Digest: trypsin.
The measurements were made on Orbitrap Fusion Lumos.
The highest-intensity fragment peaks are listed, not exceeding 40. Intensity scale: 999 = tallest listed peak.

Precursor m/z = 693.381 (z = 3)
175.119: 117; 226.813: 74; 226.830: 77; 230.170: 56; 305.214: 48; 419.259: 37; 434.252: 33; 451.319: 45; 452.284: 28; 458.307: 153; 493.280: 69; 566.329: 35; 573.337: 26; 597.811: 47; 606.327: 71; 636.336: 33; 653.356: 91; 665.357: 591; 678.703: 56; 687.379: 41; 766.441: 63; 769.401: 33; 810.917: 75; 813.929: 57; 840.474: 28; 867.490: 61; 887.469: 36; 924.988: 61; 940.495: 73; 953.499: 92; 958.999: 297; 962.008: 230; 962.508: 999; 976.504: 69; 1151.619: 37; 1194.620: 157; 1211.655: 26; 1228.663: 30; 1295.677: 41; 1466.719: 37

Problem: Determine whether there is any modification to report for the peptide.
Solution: Yes, the peptide is modified: a TMTpro tag on the N-terminus.

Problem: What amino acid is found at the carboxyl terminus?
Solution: Arginine, written R.

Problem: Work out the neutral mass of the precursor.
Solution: Using (m/z − 1.00728) × 3, the mass is 2077.121 Da.

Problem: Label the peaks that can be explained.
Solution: 175.119 = y1, 305.214 = intact tag, 452.284 = b1, 458.307 = y4, 493.280 = y8^2, 566.329 = b2, 573.337 = y5, 597.811 = y10-NH3^2, 606.327 = y10^2, 636.336 = b3-NH3, 653.356 = b3, 687.379 = prec-H2O^3, 766.441 = b4, 810.917 = b11^2, 813.929 = y14^2, 840.474 = y7-NH3, 867.490 = b5, 1194.620 = y10-NH3, 1211.655 = y10, 1295.677 = y11-NH3

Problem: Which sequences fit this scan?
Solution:
1. (tmtpro)-FNSLTPEQQRDVIAR	firm

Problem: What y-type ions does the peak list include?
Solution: y1, y4, y5, y8, y10 and y14.

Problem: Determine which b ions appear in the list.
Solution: b1, b2, b3, b4, b5 and b11.